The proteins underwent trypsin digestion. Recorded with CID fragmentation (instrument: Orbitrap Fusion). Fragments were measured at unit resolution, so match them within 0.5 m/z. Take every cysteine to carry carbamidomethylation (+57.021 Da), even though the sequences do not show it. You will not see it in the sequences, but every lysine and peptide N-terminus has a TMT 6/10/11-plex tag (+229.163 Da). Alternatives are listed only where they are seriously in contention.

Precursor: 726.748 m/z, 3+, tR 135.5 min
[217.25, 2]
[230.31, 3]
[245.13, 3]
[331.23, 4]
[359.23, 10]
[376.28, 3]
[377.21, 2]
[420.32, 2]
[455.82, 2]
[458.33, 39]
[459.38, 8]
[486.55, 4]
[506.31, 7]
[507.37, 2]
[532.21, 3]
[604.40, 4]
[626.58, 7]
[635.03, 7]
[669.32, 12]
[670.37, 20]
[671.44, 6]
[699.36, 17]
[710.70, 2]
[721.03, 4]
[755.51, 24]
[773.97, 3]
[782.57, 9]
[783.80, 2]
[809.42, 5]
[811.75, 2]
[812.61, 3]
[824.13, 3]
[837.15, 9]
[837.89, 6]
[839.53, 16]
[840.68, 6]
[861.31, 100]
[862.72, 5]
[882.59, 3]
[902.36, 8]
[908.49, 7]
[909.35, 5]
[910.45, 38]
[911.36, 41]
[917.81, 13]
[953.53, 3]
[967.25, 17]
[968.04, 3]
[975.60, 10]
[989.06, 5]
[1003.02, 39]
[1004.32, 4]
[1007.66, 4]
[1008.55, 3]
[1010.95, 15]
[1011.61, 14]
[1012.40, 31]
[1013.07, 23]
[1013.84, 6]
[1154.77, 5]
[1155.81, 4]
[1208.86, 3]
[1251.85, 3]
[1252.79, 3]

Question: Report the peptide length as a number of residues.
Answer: The peptide is 17 residues long.

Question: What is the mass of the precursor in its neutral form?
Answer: Subtract 1.00728 from the m/z and multiply the result by 3: 2177.222 Da.

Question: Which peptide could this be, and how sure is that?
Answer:
1) EFYLGAPFVVRPDLVAR	firm, 99%

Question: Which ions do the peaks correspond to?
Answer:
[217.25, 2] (?)
[230.31, 3] (?)
[245.13, 3] (?)
[331.23, 4] (a(1)+)
[359.23, 10] (b(1)+)
[376.28, 3] (?)
[377.21, 2] (?)
[420.32, 2] (?)
[455.82, 2] (?)
[458.33, 39] (y(4)+)
[459.38, 8] (y(4)+ M+1)
[486.55, 4] (?)
[506.31, 7] (b(2)+)
[507.37, 2] (b(2)+ M+1)
[532.21, 3] (?)
[604.40, 4] (?)
[626.58, 7] (?)
[635.03, 7] (y(11)++)
[669.32, 12] (b(3)+)
[670.37, 20] (y(6)+)
[671.44, 6] (y(6)+ M+1)
[699.36, 17] (y(13)++)
[710.70, 2] (?)
[721.03, 4] (?)
[755.51, 24] (y(14)++)
[773.97, 3] (?)
[782.57, 9] (b(4)+)
[783.80, 2] (?)
[809.42, 5] (?)
[811.75, 2] (?)
[812.61, 3] (?)
[824.13, 3] (?)
[837.15, 9] (y(15)++)
[837.89, 6] (?)
[839.53, 16] (b(5)+)
[840.68, 6] (b(5)+ M+1)
[861.31, 100] (b(13)++)
[862.72, 5] (?)
[882.59, 3] (?)
[902.36, 8] (?)
[908.49, 7] (?)
[909.35, 5] (?)
[910.45, 38] (b(6)+ or y(16)++)
[911.36, 41] (?)
[917.81, 13] (b(14)++)
[953.53, 3] (?)
[967.25, 17] (b(15)++)
[968.04, 3] (?)
[975.60, 10] (?)
[989.06, 5] (?)
[1003.02, 39] (b(16)++)
[1004.32, 4] (?)
[1007.66, 4] (?)
[1008.55, 3] (?)
[1010.95, 15] (?)
[1011.61, 14] (?)
[1012.40, 31] (?)
[1013.07, 23] (?)
[1013.84, 6] (?)
[1154.77, 5] (?)
[1155.81, 4] (?)
[1208.86, 3] (?)
[1251.85, 3] (?)
[1252.79, 3] (?)

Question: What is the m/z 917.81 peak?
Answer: What appears at m/z 917.81 is b(14)++, namely the first 14 residues (EFYLGAPFVVRPDL), charge 2+.

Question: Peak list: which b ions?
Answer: b1, b2, b3, b4, b5, b13, b14, b15 and b16.

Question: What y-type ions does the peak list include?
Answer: y4, y6, y11, y13, y14 and y15.

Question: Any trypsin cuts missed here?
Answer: None were missed.